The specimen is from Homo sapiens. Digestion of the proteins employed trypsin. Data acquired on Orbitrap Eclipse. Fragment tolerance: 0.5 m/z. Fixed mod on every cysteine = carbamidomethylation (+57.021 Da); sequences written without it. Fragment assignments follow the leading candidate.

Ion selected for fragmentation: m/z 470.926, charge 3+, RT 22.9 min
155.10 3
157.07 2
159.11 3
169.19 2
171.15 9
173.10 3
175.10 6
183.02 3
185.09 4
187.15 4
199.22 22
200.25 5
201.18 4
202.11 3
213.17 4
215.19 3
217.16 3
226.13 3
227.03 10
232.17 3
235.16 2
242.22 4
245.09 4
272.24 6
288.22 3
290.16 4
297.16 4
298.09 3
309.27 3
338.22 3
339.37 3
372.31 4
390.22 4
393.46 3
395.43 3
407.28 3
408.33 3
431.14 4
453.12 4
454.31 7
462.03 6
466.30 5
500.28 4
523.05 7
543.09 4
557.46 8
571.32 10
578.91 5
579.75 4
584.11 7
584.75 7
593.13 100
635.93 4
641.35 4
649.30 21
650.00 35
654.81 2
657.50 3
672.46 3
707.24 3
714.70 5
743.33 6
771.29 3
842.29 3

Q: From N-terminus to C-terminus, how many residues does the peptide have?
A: It contains 11 residues.

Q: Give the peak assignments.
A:
593.13 → y9 2+
199.22 → a2
649.30 → y10 2+
227.03 → b2
175.10 → y1
453.12 → y3
290.16 → y2
390.22 → b3

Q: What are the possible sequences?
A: ILYLQVLDYDR
Match confidence: 99%

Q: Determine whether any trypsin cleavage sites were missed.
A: There are none.

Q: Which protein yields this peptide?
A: Synaptotagmin-7 (SYT7, O43581), residues 218 to 228.